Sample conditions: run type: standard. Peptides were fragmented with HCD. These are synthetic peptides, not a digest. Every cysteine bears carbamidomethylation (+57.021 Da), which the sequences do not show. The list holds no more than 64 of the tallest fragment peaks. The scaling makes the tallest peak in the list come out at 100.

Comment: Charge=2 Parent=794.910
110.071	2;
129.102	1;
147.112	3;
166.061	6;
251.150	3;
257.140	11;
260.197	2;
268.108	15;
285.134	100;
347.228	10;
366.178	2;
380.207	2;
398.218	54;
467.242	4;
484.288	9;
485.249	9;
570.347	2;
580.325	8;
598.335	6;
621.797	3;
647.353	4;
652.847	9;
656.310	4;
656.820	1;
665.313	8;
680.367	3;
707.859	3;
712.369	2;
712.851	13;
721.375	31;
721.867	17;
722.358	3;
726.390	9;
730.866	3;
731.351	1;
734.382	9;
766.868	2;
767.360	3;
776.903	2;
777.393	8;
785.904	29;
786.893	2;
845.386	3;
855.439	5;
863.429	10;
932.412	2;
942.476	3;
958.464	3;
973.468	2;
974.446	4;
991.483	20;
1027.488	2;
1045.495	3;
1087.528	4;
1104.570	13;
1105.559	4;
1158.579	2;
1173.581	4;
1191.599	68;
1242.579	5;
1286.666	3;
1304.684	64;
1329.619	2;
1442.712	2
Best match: FHISLQESYHSLK, high
Modifications: none
Chemical formula: C73H109N19O21
Calculated monoisotopic mass: 1587.8045 Da
Share of listed intensity explained: 86%
Bond coverage: 12 of 12
Residues the ladder does not order: none
Matched peaks: 285.134: b2; 1191.599: y10; 1304.684: y11; 398.218: b3; 721.375: y12²⁺; 785.904: precursor-H2O²⁺; 991.483: y8; 1104.570: y9; 712.851: b12-H2O²⁺; 257.140: a2; 347.228: y3; 863.429: y7; 652.847: y11²⁺; 734.382: y6; 484.288: y4; 485.249: b4; 726.390: b6; 665.313: b11²⁺; 580.325: b5-H2O; 598.335: b5; 855.439: b7; 1242.579: b10; 656.310: b11-H2O²⁺; 974.446: y8-NH3; 1087.528: b9-H2O; 467.242: b4-H2O; 647.353: y5; 1173.581: y10-H2O; 1286.666: y11-H2O; 942.476: b8; 621.797: b10²⁺; 251.150: HI internal; 147.112: y1; 712.369: y12-H2O²⁺; 260.197: y2; 973.468: y8-H2O; 1329.619: b11; 1442.712: b12; 110.071: imm H; 380.207: b3-H2O; 129.102: y1-H2O